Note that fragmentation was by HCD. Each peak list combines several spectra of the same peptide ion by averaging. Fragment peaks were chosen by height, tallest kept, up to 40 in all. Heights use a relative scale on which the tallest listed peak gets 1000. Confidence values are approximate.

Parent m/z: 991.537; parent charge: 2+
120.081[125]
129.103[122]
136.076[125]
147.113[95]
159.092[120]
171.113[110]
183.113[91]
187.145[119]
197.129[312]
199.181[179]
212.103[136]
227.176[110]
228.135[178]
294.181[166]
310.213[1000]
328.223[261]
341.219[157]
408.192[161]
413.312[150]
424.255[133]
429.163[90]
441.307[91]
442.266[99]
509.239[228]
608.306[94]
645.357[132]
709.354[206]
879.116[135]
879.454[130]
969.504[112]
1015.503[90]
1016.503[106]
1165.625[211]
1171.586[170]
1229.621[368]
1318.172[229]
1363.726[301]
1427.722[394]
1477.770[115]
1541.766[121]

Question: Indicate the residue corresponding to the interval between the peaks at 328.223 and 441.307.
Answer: The residue matching the gap of 113.084 is leucine or isoleucine (L/I), residue mass 113.084.

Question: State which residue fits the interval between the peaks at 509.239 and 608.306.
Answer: Observed difference: 99.067. Matching residue: valine (V). Residue mass: 99.068.

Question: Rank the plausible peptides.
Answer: LTLINPTPYFITVTNM[+15.9949]K [0.99]

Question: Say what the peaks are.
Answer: imm F at 120.081, y1-H2O+ at 129.103, imm Y at 136.076, y1+ at 147.113, a2+ at 187.145, b2-H2O+ at 197.129, LI-CO internal at 199.181, NP internal at 212.103, LI internal at 227.176, IN internal at 228.135, b3-H2O+ at 310.213, b3+ at 328.223, LIN internal at 341.219, y3+ at 408.192, a4+ at 413.312, b4+ at 441.307, TLIN internal at 442.266, y4+ at 509.239, y5+ at 608.306, y6-CH4SO+ at 645.357, y6+ at 709.354, y8+ at 969.504, y10-CH4SO+ at 1165.625, y10+ at 1229.621, y12-CH4SO+ at 1363.726, y12+ at 1427.722, y13-CH4SO+ at 1477.770, y13+ at 1541.766

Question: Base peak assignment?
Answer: m/z 310.213 is identified as b3-H2O+, representing the first 3 residues (LTL), charge 1+ after loss of water.

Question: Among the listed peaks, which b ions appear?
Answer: b3 and b4.

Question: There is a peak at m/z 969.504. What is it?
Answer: The ion observed at m/z 969.504 is y8+. It represents the last 8 residues (FITVTNMK), charge 1+.

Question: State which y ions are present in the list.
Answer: y1, y3, y4, y5, y6, y8, y10, y12 and y13.